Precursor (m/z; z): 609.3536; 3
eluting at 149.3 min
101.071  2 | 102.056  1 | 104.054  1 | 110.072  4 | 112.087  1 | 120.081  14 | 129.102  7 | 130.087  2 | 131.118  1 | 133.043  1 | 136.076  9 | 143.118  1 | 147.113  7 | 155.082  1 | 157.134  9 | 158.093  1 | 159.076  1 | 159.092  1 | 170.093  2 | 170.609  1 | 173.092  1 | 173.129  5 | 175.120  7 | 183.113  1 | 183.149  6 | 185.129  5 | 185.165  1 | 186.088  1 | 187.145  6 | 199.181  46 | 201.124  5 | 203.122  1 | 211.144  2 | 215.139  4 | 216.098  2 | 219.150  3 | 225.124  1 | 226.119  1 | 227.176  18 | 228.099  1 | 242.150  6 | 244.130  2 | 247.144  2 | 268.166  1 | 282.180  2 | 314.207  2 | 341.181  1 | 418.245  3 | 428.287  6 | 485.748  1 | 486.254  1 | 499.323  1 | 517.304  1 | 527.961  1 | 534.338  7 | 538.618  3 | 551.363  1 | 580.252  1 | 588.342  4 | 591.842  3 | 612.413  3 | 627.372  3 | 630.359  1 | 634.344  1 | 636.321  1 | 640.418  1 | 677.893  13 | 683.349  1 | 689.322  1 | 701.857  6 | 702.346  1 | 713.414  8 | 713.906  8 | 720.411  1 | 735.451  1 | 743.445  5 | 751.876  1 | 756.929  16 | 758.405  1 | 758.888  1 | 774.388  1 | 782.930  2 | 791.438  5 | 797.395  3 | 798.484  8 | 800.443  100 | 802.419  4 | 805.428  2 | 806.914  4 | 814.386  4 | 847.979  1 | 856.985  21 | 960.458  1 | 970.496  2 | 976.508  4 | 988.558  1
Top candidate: ILSSATADRIPIAVSGVR (high, 99%)
Mods: none
Monoisotopic mass: 1825.0421 Da
Precursor mass error: -1.7 ppm
Source protein: Stalled ribosome sensor GCN1 (GCN1, Q92616)
Protein positions: 2513-2530
Taxon: Homo sapiens
Order not shown by the fragments: R9-I10, P11-I12, S15-V17
Interpreted peaks: 112.087: imm(R-NH3), 155.082: AT-H2O internal, 157.134: IA-CO internal, 158.093: y1-NH3, 159.076: SA internal, 173.092: AT internal, 173.129: LS-CO internal, 175.120: y1, 183.113: LS-H2O internal, 183.149: IP-CO internal, 185.129: IA internal, 199.181: a2, 201.124: LS internal, 211.144: IP internal, 226.119: ATA-H2O internal, 227.176: b2, 244.130: ATA internal, 282.180: PIA internal, 314.207: b3, 418.245: y4, 517.304: y5, 534.338: y10²⁺, 588.342: y6, 591.842: y11²⁺, 627.372: y12²⁺, 677.893: y13²⁺, 713.414: y14²⁺, 756.929: y15²⁺, 791.438: y16-H2O²⁺, 798.484: y8, 800.443: y16²⁺, 847.979: y17-H2O²⁺, 856.985: y17²⁺

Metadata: Origin (species): Homo sapiens. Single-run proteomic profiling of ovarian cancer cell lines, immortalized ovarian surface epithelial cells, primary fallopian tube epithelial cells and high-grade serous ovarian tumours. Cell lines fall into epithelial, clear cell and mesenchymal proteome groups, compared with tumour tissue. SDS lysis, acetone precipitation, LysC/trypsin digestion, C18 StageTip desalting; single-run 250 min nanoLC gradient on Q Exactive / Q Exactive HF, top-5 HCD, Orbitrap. Sample conditions: material: cell line; strain: TOV112DR. How were the ions fragmented? By HCD.